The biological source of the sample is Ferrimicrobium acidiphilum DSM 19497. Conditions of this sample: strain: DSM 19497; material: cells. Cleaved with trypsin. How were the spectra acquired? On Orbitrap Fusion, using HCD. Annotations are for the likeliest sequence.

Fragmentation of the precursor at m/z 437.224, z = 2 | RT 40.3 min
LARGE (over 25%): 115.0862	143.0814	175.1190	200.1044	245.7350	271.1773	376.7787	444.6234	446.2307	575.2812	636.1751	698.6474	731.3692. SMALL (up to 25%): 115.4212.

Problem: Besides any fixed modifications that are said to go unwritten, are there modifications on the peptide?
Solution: The answer is no.

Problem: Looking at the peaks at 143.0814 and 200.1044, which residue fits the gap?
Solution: gap=57.0230; residue=glycine (G); residue mass=57.0215

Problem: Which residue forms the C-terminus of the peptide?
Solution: It is arginine (R).

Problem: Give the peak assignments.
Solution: 115.0862 -> a2+; 143.0814 -> b2+; 175.1190 -> y1+; 200.1044 -> b3+; 446.2307 -> y4+; 575.2812 -> y5+; 731.3692 -> y7+

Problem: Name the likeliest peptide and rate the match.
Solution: AAGVEVGDR (95%)

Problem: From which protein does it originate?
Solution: Acetyl-coenzyme A synthetase (acsA3, A0A0D8FSF9), residues 132 to 140.

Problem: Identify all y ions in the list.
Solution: y1, y4, y5 and y7.

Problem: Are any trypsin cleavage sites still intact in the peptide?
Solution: Zero missed sites.